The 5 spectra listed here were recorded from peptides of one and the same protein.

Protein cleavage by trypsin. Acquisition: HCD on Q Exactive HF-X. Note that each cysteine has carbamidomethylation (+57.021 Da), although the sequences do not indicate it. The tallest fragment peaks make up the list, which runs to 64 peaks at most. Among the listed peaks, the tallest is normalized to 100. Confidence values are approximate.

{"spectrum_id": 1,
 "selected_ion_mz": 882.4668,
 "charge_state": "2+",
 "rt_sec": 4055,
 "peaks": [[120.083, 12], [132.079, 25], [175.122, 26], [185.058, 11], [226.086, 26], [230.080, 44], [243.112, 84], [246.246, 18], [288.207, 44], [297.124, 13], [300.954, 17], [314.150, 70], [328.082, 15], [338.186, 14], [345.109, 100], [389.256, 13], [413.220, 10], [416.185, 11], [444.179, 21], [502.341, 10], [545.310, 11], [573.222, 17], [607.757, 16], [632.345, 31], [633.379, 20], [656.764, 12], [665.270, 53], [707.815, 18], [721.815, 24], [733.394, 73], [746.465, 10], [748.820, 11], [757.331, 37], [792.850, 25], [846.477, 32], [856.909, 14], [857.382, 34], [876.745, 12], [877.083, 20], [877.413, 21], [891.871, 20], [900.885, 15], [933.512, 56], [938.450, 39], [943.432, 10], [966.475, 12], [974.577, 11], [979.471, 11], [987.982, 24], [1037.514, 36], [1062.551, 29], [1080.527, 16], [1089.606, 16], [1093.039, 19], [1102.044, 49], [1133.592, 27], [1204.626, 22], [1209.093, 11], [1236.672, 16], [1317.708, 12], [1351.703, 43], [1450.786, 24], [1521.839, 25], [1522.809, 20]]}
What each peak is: 175.122 (y1+); 288.207 (y2+); 389.256 (y3+); 502.341 (y4+); 633.379 (y5+); 746.465 (y6+); 974.577 (y8+); 1089.606 (y9+); 545.310 (y9++); 1236.672 (y10+); 1351.703 (y11+); 1450.786 (y12+); 243.112 (b2+); 314.150 (b3+); 413.220 (b4+); 226.086 (b2-NH3+); 297.124 (b3-NH3+); 120.083 (imm F)
Leading candidate: NQAVDFDDLIMLTIR, very high, 99%

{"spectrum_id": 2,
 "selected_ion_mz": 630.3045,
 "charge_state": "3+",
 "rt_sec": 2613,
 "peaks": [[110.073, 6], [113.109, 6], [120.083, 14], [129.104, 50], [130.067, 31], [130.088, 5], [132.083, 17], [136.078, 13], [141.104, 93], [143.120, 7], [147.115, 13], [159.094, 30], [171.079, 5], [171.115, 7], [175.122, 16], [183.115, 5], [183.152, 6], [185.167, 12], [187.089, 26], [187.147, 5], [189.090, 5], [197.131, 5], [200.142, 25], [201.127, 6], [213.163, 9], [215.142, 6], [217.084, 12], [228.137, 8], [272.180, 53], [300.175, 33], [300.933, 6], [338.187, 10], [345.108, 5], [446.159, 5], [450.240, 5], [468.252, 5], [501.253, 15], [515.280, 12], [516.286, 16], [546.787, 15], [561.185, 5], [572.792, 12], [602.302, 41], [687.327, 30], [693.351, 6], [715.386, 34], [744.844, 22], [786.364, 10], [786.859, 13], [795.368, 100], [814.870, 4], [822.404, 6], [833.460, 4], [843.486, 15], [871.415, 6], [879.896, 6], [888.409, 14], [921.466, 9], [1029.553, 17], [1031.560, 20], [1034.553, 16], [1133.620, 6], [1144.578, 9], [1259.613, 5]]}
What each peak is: 175.122 (y1+); 338.187 (y2+); 501.253 (y3+); 602.302 (y4+); 715.386 (y5+); 843.486 (y6+); 1029.553 (y8+); 515.280 (y8++); 1144.578 (y9+); 572.792 (y9++); 1259.613 (y10+); 687.327 (y11++); 744.844 (y12++); 795.368 (y13++); 888.409 (y14++); 300.175 (b2+); 786.364 (y13-H2O++); 786.859 (y13-NH3++); 879.896 (y14-NH3++); 272.180 (a2+); 187.147 (IT-CO internal); 189.090 (TD-CO internal); 197.131 (IT-H2O internal); 215.142 (IT internal); 217.084 (TD internal); 345.108 (DND internal); 446.159 (TDND internal); 136.078 (imm Y); 159.094 (imm W)
Leading candidate: LWTDNDDGEKITYYR, very high, 99%

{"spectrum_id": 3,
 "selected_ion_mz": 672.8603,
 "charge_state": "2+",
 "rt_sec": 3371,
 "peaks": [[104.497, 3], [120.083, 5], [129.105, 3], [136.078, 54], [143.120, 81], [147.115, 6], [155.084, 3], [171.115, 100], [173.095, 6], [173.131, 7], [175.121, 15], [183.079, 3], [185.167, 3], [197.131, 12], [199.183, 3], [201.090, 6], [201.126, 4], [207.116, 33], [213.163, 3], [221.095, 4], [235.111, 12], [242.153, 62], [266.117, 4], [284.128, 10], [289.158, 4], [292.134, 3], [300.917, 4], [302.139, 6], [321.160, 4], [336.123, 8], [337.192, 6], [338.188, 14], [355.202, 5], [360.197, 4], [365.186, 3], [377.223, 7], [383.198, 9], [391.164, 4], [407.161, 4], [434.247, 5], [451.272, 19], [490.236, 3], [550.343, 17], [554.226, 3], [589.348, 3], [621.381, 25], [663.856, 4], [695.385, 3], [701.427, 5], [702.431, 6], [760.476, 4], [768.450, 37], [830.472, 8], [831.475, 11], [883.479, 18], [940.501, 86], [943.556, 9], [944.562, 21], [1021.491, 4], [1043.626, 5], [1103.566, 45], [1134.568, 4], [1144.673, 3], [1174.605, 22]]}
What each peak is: 175.121 (y1+); 338.188 (y2+); 451.272 (y3+); 550.343 (y4+); 621.381 (y5+); 768.450 (y6+); 883.479 (y7+); 940.501 (y8+); 1103.566 (y9+); 1174.605 (y10+); 171.115 (b2+); 242.153 (b3+); 321.160 (y2-NH3+); 434.247 (y3-NH3+); 143.120 (a2+); 663.856 (precursor-H2O++); 185.167 (VL-CO internal); 207.116 (AY-CO internal); 213.163 (VL internal); 221.095 (YG internal); 235.111 (AY internal); 292.134 (AYG internal); 336.123 (YGD internal); 391.164 (GDFA internal); 407.161 (AYGD internal); 120.083 (imm F); 136.078 (imm Y)
Leading candidate: GLAYGDFAVLYR, very high, 99%
Likely co-fragmented peptide: EATVLELNDLVK, 2+, precursor 672.38. Ions: 147.115 (y1+); 201.090 (b2+); 302.139 (b3+); 701.427 (y6+); 830.472 (y7+); 943.556 (y8+)

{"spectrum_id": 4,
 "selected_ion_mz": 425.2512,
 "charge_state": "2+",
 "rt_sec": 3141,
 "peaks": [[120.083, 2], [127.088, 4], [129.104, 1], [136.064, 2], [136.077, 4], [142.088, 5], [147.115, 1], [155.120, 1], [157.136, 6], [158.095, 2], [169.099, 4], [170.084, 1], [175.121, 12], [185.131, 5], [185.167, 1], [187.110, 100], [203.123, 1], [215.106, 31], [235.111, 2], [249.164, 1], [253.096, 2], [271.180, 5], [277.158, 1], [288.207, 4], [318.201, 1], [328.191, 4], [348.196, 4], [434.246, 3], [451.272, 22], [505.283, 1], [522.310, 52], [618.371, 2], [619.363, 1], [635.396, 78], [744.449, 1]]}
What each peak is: 175.121 (y1+); 288.207 (y2+); 451.272 (y3+); 522.310 (y4+); 635.396 (y5+); 318.201 (y5++); 215.106 (b2+); 328.191 (b3+); 158.095 (y1-NH3+); 271.180 (y2-NH3+); 434.246 (y3-NH3+); 505.283 (y4-NH3+); 618.371 (y5-NH3+); 187.110 (a2+); 157.136 (LA-CO internal); 185.131 (LA internal); 235.111 (AY internal); 249.164 (YL-CO internal); 277.158 (YL internal); 348.196 (LAY internal); 136.077 (imm Y)
Leading candidate: DVLAYLR, very high, 99%

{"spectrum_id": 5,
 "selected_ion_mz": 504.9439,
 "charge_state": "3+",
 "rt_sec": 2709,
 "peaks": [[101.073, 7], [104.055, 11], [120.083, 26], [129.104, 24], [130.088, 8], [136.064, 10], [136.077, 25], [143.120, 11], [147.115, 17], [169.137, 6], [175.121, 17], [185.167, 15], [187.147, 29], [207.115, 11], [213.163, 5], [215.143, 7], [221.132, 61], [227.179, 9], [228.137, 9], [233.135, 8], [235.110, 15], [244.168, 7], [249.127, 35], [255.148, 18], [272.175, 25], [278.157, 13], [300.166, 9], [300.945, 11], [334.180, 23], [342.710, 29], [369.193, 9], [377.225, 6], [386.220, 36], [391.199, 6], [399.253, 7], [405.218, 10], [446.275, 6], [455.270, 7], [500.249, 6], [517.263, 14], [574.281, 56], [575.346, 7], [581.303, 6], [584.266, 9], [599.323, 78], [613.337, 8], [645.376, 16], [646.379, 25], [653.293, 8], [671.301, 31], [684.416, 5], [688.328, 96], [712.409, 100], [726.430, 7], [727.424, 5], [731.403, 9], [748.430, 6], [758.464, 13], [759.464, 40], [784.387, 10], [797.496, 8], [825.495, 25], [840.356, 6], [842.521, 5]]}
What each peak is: 175.121 (y1+); 272.175 (y2+); 386.220 (y3+); 517.263 (y4+); 574.281 (y5+); 688.328 (y6+); 213.163 (b2+); 599.323 (b5+); 300.166 (b5++); 712.409 (b6+); 825.495 (b7+); 255.148 (y2-NH3+); 369.193 (y3-NH3+); 671.301 (y6-NH3+); 784.387 (y7-NH3+); 185.167 (a2+); 684.416 (a6+); 797.496 (a7+); 227.179 (LL internal); 228.137 (LN internal); 104.055 (imm M)
Leading candidate: VLRDDLLNGMNPR, very high, 99%

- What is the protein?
  ATP-dependent DNA helicase (pcrA, A0AAW8R718, Carnobacterium divergens).

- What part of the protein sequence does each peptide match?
  VLRDDLLNGMNPR (2-14), NQAVDFDDLIMLTIR (186-200), LWTDNDDGEKITYYR (310-324), GLAYGDFAVLYR (347-358), DVLAYLR (393-399).

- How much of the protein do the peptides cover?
  They account for 62 of the protein's 741 residues (8%).